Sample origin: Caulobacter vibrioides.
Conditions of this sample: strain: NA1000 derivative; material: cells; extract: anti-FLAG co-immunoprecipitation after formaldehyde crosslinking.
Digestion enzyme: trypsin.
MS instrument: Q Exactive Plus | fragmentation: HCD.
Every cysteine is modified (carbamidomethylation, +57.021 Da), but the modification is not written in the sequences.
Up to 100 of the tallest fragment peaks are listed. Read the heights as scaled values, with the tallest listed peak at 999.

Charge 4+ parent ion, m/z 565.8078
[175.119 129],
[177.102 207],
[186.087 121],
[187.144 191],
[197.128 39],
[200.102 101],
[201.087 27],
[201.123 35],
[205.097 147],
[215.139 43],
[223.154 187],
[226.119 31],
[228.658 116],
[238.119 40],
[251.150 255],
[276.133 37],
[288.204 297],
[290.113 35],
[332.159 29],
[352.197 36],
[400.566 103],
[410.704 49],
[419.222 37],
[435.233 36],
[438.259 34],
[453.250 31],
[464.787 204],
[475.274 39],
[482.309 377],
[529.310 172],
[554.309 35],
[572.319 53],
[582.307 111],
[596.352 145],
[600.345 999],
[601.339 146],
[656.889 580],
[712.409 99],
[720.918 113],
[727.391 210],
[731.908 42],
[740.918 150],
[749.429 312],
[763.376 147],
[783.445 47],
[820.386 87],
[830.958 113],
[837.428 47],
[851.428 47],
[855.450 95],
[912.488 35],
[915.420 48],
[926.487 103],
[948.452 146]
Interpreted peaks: y1 (175.119); int GQ (186.087); int IT-CO (187.144); int IT-H2O (197.128); int AE (201.087); int IT (215.139); a2 (223.154); b2 (251.150); y2 (288.204); b3 (352.197); y11(3+) (400.566); b7(2+) (410.704); b4-H2O (435.233); y12(3+) (438.259); b4 (453.250); y8(2+) (464.787); y9(2+) (529.310); y15(3+) (554.309); b5-H2O (582.307); y11(2+) (600.345); y12(2+) (656.889); y6-NH3 (712.409); y13(2+) (720.918); y14-NH3(2+) (740.918); y14(2+) (749.429); b6 (763.376); y7-NH3 (783.445); y15(2+) (830.958); b8 (948.452)
ID: HITTFYGQLAAEKAGVREIR (0.90)
PTMs: none | Mass error: -4.6 ppm | Cleavages seen: 12 of 19 | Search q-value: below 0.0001 | From protein: Soluble lytic murein transglycosylase SdpA (sdpA, A0A0H3C7P1) | Location: 406-425 | Precursor neutral mass: 2259.202 Da